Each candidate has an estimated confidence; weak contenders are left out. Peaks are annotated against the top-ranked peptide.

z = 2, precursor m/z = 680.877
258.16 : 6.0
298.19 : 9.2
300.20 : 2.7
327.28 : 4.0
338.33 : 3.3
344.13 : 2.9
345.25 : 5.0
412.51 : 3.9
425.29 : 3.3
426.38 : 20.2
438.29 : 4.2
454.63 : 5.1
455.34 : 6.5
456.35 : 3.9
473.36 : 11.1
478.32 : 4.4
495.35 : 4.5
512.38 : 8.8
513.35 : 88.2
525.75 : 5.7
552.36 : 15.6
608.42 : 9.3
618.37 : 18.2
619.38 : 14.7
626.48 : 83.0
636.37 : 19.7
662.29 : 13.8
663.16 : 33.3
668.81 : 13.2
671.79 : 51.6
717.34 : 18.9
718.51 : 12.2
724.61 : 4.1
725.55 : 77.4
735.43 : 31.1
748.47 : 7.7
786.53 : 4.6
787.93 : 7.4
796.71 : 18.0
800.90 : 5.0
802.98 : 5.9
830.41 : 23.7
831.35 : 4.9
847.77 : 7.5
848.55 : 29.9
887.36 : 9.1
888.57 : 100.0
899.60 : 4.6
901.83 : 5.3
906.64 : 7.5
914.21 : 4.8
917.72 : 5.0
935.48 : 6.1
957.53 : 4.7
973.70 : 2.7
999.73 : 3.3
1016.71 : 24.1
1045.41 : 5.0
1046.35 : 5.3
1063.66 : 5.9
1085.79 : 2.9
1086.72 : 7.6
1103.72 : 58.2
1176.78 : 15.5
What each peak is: [(258.16, "b3"), (298.19, "y2"), (327.28, "b4-H2O"), (345.25, "b4"), (426.38, "y3"), (455.34, "b5-H2O"), (473.36, "b5"), (495.35, "y4-H2O"), (513.35, "y4"), (552.36, "y9^2"), (608.42, "a6 or y5-H2O"), (618.37, "b6-H2O"), (626.48, "y5"), (636.37, "b6"), (671.79, "prec-H2O^2"), (725.55, "y6"), (735.43, "b7"), (848.55, "b8"), (888.57, "y7"), (935.48, "b9"), (999.73, "y8-NH3"), (1016.71, "y8"), (1063.66, "b10"), (1086.72, "y9-NH3"), (1103.72, "y9"), (1176.78, "b11")]
Peptide: TGVSQYVLSQLR(+10)
Confidence: very high
Next best: -
Chemical formula: C53[13C]6H99N13[15N]4O19; Matched intensity: 70%; Bond coverage: 9 of 11; Protein match: Uncharacterized protein (NWMN_1220, A0A0H3K8C6); Observed mass: 1359.739 Da; Order not fixed by the main ion series: T1-V3

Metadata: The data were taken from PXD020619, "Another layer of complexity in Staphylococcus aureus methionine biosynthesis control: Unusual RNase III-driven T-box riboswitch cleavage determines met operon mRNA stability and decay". The biological material was derived from Staphylococcus aureus subsp. aureus str. Newman. Experimental condition: strain: Newman; material: cells; medium: chemically defined medium without methionine; treatment: methionine addition after methionine deprivation; dose: 10 mM methionine. The digestion used trypsin. Fragment m/z values are accurate only to about 0.5.